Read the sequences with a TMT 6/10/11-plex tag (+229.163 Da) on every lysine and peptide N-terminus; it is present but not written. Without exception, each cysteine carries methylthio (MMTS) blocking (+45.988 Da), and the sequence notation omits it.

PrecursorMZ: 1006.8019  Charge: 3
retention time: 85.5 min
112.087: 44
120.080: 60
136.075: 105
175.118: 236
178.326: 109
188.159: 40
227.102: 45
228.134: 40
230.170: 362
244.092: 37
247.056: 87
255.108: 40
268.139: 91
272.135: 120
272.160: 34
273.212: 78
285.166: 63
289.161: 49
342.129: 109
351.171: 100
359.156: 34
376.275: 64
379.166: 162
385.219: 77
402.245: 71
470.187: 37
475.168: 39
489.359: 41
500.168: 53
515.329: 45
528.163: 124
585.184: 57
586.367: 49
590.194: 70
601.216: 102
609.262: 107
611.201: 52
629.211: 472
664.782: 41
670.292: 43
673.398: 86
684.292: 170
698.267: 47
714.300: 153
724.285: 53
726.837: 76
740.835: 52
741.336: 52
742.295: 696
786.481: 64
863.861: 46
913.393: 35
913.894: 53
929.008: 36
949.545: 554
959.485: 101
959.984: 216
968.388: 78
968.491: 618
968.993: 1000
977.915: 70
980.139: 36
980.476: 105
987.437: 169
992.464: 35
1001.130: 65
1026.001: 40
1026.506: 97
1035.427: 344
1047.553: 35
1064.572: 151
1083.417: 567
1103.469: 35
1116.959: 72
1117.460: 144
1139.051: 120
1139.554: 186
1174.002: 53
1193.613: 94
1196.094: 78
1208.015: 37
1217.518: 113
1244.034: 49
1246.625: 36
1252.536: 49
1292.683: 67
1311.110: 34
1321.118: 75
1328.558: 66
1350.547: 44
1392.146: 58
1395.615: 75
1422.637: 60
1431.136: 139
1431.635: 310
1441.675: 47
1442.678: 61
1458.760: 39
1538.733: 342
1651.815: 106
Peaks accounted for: {"112.087": "imm. R-NH3", "136.075": "imm. Y", "175.118": "y1+", "227.102": "int(PE)", "228.134": "int(LN)", "230.170": "intact tag", "244.092": "int(DQ)", "247.056": "int(PC)", "272.135": "y2-NH3+", "272.160": "int(LSA)", "285.166": "int(QR)", "289.161": "y2+", "342.129": "int(PED)", "351.171": "a1+", "379.166": "b1+", "385.219": "y3-NH3+", "402.245": "y3+", "470.187": "int(PEDQ)", "475.168": "int(PCVE)", "500.168": "a2+", "515.329": "y4+", "528.163": "b2+", "586.367": "y5+", "590.194": "int(PCVED)", "601.216": "a3+", "611.201": "b3-H2O+", "629.211": "b3+", "673.398": "y6+", "684.292": "b9++", "714.300": "a4+", "724.285": "b4-H2O+", "740.835": "b10++", "741.336": "b10++ M+1", "742.295": "b4+", "786.481": "y7+", "863.861": "b12++", "913.393": "b13++", "913.894": "b13++ M+1", "949.545": "y8+", "959.485": "y16-H2O++", "959.984": "y16-NH3++", "968.388": "b6+", "968.491": "y16++", "968.993": "y16++ M+1", "977.915": "b14++", "1001.130": "precursor-NH3+++", "1026.001": "y17++", "1026.506": "y17++ M+1", "1035.427": "b15++", "1047.553": "y9-NH3+", "1064.572": "y9+", "1083.417": "b7+", "1116.959": "b16++", "1117.460": "b16++ M+1", "1139.051": "y19++", "1139.554": "y19++ M+1", "1193.613": "y10+", "1208.015": "b18-H2O++", "1252.536": "b19++", "1292.683": "y11+", "1350.547": "b9-NH3+", "1422.637": "b22++", "1441.675": "y12+", "1442.678": "y12+ M+1", "1538.733": "y13+", "1651.815": "y14+"}
Putative peptide: CCTLPEDQRLPCVEDYLSAILNR
Probability correct: 99%
Modifications: only the fixed ones
Calculated monoisotopic mass: 3017.3814 Da
Precursor error: +0.8 ppm
Share of listed intensity explained: 80%
Cleavages seen: 20 of 22
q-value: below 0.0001
Measured neutral mass: 3017.384 Da
Order not fixed by the main ion series: P5-E6, Q8-R9

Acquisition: Sample organism: Mus musculus. Experimental condition: strain: C57BL/6J; material: quadriceps muscle; extract: TiO2 phosphopeptide enrichment (acetyl-lysine flow-through); sex: female; mixed groups: young, aged, aged + Corylin, pooled reference. The enzyme used for digestion was trypsin. MS/MS acquired on Orbitrap Fusion Lumos.